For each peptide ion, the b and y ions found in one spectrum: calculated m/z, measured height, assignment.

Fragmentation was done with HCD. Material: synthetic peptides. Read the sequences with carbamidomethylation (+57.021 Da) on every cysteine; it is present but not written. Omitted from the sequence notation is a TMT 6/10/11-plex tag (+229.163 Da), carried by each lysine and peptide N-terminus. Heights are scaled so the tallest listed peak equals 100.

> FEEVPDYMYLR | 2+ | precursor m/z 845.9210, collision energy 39
* 175.119 <48> [y1]
* 288.203 <7> [y2]
* 377.239 <22> [b1]
* 451.266 <5> [y3]
* 506.281 <30> [b2]
* 582.307 <5> [y4]
* 635.324 <68> [b3]
* 734.392 <58> [b4]
* 745.370 <100> [y5]
* 860.397 <3> [y6]
* 946.472 <52> [b6]
* 957.450 <28> [y7]
* 1056.518 <15> [y8]
* 1109.535 <16> [b7]
* 1185.561 <10> [y9]
* 1240.576 <9> [b8]
* 1314.604 <11> [y10]
* 1403.639 <2> [b9]

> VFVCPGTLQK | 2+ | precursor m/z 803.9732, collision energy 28
* 329.239 <97> [b1]
* 376.276 <38> [y1]
* 436.774 <4> [y6(2+)]
* 476.307 <71> [b2]
* 504.334 <26> [y2]
* 516.789 <11> [y7(2+)]
* 575.375 <75> [b3]
* 617.418 <17> [y3]
* 718.466 <8> [y4]
* 735.406 <72> [b4]
* 775.488 <10> [y5]
* 872.540 <100> [y6]
* 889.480 <3> [b6]
* 990.528 <6> [b7]
* 1032.571 <39> [y7]
* 1103.612 <9> [b8]
* 1131.639 <14> [y8]
* 1231.671 <5> [b9]
* 1278.708 <23> [y9]

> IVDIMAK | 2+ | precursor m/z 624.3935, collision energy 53
* 343.254 <79> [b1]
* 376.276 <30> [y1]
* 442.323 <18> [b2]
* 447.313 <21> [y2]
* 557.350 <100> [b3]
* 578.353 <10> [y3]
* 670.434 <8> [b4]
* 691.437 <4> [y4]
* 801.474 <2> [b5]
* 806.464 <2> [y5]

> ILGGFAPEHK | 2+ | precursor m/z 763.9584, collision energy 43
* 343.254 <100> [b1]
* 376.276 <78> [y1]
* 456.338 <32> [b2]
* 513.335 <74> [y2]
* 570.381 <46> [b4]
* 642.377 <7> [y3]
* 717.450 <47> [b5]
* 739.430 <62> [y4]
* 788.487 <32> [b6]
* 810.467 <12> [y5]
* 957.536 <2> [y6]
* 1014.582 <10> [b8]
* 1071.578 <8> [y8]
* 1151.641 <2> [b9]
* 1184.662 <7> [y9]

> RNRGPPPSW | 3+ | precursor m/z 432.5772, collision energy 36
* 205.097 <80> [y1]
* 250.661 <10> [b2(2+)]
* 292.129 <30> [y2]
* 328.711 <40> [b3(2+)]
* 357.222 <20> [b4(2+)]
* 386.271 <20> [b1]
* 389.182 <20> [y3]
* 405.748 <50> [b5(2+)]
* 454.275 <100> [b6(2+)]
* 486.235 <40> [y4]
* 500.314 <20> [b2]
* 502.801 <40> [b7(2+)]
* 546.317 <80> [b8(2+)]
* 583.287 <20> [y5]
* 656.415 <10> [b3]

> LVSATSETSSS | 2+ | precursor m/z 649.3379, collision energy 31
* 106.050 <9> [y1]
* 193.082 <31> [y2]
* 280.114 <13> [y3]
* 343.254 <17> [b1]
* 381.162 <9> [y4]
* 442.323 <23> [b2]
* 529.355 <10> [b3]
* 600.392 <50> [b4]
* 701.440 <100> [b5]
* 788.472 <59> [b6]
* 917.514 <97> [b7]
* 1018.562 <50> [b8]
* 1105.594 <21> [b9]

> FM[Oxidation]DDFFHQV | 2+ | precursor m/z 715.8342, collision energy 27
* 246.145 <16> [y2]
* 383.204 <27> [y3]
* 530.272 <3> [y4]
* 593.265 <63> [b7(2+)]
* 639.301 <7> [b3]
* 657.295 <100> [b8(2+)]
* 677.341 <6> [y5]
* 754.328 <15> [b4]
* 792.367 <4> [y6]
* 901.396 <12> [b5]
* 1048.465 <41> [b6]
* 1185.524 <15> [b7]

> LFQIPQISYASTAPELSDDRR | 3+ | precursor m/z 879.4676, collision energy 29
* 166.114 <14> [y2(2+)]
* 175.119 <18> [y1]
* 223.627 <14> [y3(2+)]
* 331.220 <45> [y2]
* 343.254 <23> [b1]
* 381.199 <9> [y6(2+)]
* 446.247 <9> [y3]
* 490.323 <9> [b2]
* 494.246 <18> [y8(2+)]
* 529.765 <5> [y9(2+)]
* 618.381 <41> [b3]
* 731.465 <100> [b4]
* 761.390 <5> [y6]
* 953.469 <18> [y17(2+)]
* 956.577 <27> [b6]
* 987.485 <14> [y8]
* 1069.661 <14> [b7]
* 1147.574 <14> [y20(2+)]
* 1156.693 <9> [b8]
* 1231.642 <9> [b20(2+)]
* 1649.910 <5> [b13]

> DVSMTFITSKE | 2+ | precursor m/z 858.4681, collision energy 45
* 345.197 <100> [b1]
* 444.266 <26> [b2]
* 505.318 <8> [y2]
* 531.298 <39> [b3]
* 592.350 <11> [y3]
* 662.338 <19> [b4]
* 693.398 <11> [y4]
* 763.386 <21> [b5]
* 806.482 <4> [y5]
* 910.454 <11> [b6]
* 953.551 <2> [y6]
* 1023.538 <3> [b7]
* 1054.598 <2> [y7]

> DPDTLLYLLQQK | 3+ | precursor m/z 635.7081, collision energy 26
* 316.700 <12> [y3(2+)]
* 345.197 <2> [b1]
* 373.242 <12> [y4(2+)]
* 376.276 <66> [y1]
* 429.784 <3> [y5(2+)]
* 504.334 <80> [y2]
* 511.316 <3> [y6(2+)]
* 557.277 <3> [b3]
* 632.393 <100> [y3]
* 658.325 <6> [b4]
* 745.477 <43> [y4]
* 771.409 <37> [b5]
* 858.561 <14> [y5]
* 884.493 <77> [b6]
* 1021.624 <6> [y6]
* 1047.556 <49> [b7]
* 1160.640 <25> [b8]
* 1273.724 <9> [b9]

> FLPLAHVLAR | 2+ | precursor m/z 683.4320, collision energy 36
* 175.119 <40> [y1]
* 246.156 <6> [y2]
* 359.240 <6> [y3]
* 377.239 <100> [b1]
* 438.774 <4> [y8(2+)]
* 454.781 <70> [b6(2+)]
* 458.309 <5> [y4]
* 490.323 <75> [b2]
* 495.316 <2> [y9(2+)]
* 504.316 <32> [b7(2+)]
* 560.858 <13> [b8(2+)]
* 587.375 <2> [b3]
* 595.367 <8> [y5]
* 596.376 <8> [b9(2+)]
* 666.405 <9> [y6]
* 700.460 <12> [b4]
* 771.497 <44> [b5]
* 779.489 <6> [y7]
* 876.541 <92> [y8]
* 908.556 <10> [b6]
* 989.625 <25> [y9]
* 1007.624 <5> [b7]
* 1120.708 <4> [b8]

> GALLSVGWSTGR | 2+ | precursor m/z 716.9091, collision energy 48
* 175.119 <50> [y1]
* 232.140 <13> [y2]
* 287.192 <55> [b1]
* 333.188 <9> [y3]
* 358.229 <100> [b2]
* 420.220 <12> [y4]
* 471.313 <93> [b3]
* 584.397 <55> [b4]
* 606.299 <3> [y5]
* 663.321 <12> [y6]
* 671.429 <55> [b5]
* 762.389 <6> [y7]
* 770.497 <9> [b6]
* 827.519 <22> [b7]
* 849.421 <11> [y8]
* 962.505 <6> [y9]
* 1075.589 <2> [y10]

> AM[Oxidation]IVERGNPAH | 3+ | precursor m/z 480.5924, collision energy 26
* 156.077 <94> [y1]
* 324.167 <3> [y3]
* 326.170 <1> [y6(2+)]
* 558.805 <31> [b8(2+)]
* 561.327 <1> [b3]
* 607.332 <6> [b9(2+)]
* 642.850 <100> [b10(2+)]